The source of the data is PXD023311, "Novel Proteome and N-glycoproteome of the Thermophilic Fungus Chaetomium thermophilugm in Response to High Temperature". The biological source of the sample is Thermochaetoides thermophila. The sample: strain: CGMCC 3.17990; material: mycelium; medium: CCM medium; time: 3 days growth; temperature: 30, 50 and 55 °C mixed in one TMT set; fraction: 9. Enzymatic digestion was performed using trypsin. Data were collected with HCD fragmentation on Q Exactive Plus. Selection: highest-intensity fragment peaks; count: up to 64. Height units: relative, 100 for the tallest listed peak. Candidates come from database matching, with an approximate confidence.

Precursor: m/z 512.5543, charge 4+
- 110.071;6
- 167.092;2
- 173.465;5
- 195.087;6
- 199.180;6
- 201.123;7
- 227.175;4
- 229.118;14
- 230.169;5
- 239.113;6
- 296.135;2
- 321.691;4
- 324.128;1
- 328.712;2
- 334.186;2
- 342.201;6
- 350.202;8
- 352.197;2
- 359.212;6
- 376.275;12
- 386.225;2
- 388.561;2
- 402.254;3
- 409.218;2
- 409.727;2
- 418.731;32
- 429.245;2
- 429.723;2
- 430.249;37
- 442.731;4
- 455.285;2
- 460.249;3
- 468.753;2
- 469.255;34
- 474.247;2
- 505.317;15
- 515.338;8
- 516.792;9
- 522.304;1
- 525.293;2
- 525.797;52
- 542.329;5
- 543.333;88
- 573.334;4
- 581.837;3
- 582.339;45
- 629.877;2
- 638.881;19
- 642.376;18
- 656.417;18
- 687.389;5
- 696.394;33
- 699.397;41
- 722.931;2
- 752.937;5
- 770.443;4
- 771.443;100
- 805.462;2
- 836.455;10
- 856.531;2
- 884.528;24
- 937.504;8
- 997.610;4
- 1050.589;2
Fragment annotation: {"376.275": "y1 +K(+229.16)", "505.317": "y2 +E", "642.376": "y3 +H", "321.691": "y3^2", "699.397": "y4 +G", "350.202": "y4^2", "836.455": "y5 +H", "418.731": "y5^2", "937.504": "y6 +T", "469.255": "y6^2", "1050.589": "y7 +L", "525.797": "y7^2", "582.339": "y8^2 +L", "388.561": "y8^3", "638.881": "y9^2 +L", "696.394": "y10^2 +D", "752.937": "y11^2 +L", "359.212": "b1 +(+229.16)-E", "430.249": "b2 +A", "543.333": "b3 +L", "656.417": "b4 +L", "771.443": "b5 +D", "884.528": "b6 +L", "997.610": "b7 +L", "409.727": "y5-H2O^2", "460.249": "y6-H2O^2", "516.792": "y7-H2O^2", "573.334": "y8-H2O^2", "629.877": "y9-H2O^2", "687.389": "y10-H2O^2", "402.254": "a2", "515.338": "a3", "856.531": "a6", "167.092": "int(HG-CO)", "195.087": "int(HG)", "199.180": "int(LL-CO)", "201.123": "int(LD-CO)", "227.175": "int(LL)", "229.118": "int(LD)", "239.113": "int(TH)", "296.135": "int(THG)", "324.128": "int(GHE)", "334.186": "int(LTH-H2O)", "342.201": "int(LLD)", "352.197": "int(LTH)", "409.218": "int(LTHG)", "455.285": "int(LLDL)", "110.071": "immonium H", "230.169": "whole tag"}
Match: (+229.16)-EALLDLLLTHGHEK(+229.16)
Match confidence: 0.99
Monoisotopic mass: 2046.1879 Da | Backbone bonds with an ion: 13 of 13 | Precursor neutral mass: 2046.188 Da | Residues the ladder does not order: none